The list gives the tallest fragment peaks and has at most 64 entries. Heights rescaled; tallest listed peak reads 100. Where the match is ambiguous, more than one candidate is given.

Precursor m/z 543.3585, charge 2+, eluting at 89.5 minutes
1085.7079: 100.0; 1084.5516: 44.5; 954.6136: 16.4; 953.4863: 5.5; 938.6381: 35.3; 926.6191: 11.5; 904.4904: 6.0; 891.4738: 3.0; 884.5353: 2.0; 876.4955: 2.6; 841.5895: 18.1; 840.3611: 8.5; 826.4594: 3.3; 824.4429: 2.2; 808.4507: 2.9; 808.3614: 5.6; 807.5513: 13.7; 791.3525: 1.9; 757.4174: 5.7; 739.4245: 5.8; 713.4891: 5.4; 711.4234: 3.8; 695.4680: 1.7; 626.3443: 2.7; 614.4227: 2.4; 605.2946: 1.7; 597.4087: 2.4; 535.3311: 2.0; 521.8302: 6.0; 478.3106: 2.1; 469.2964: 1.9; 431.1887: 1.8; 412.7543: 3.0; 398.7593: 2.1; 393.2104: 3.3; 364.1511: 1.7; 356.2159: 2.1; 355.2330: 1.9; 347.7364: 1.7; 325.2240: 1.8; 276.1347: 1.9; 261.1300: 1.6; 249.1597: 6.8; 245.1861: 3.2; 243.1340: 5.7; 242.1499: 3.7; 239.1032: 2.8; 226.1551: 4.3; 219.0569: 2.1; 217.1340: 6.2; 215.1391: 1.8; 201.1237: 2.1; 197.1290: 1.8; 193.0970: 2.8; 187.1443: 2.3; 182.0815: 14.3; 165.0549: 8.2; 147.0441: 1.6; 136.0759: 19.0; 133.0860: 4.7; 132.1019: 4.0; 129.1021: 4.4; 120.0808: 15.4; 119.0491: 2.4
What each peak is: y1 +L (132.1019), y2 +I (245.1861), y5 +KIQ (614.4227), y6 +V (713.4891), y7 +K (841.5895), y8 +P (938.6381), b8 (954.6136), y3-18 (355.2330), y3-17 (356.2159), b7-17^2 (412.7543), a2 (217.1340), a8 (926.6191), precursor (1085.7079), internal PKV (325.2240), immonium F (120.0808)
Candidate sequences:
1. FPKVKIQIL | 99%
PTMs: none; Calculated mass: 1084.7009 Da; Precursor error: +1.5 ppm; Intensity explained: 48%; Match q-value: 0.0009; Order not shown by the fragments: K5-Q7

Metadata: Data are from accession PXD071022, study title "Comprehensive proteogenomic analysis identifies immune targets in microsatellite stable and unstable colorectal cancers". The sample under study is from Homo sapiens. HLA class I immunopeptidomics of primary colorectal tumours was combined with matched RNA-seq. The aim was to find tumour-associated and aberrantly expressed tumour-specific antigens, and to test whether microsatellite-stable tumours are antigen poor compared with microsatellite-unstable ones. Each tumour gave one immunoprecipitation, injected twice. The sample: material: primary tumor tissue (colon); clinical group: colorectal adenocarcinoma; extract: HLA class I peptides (W6/32 immunoprecipitation). No protease was added before measurement. Run on Orbitrap Ascend.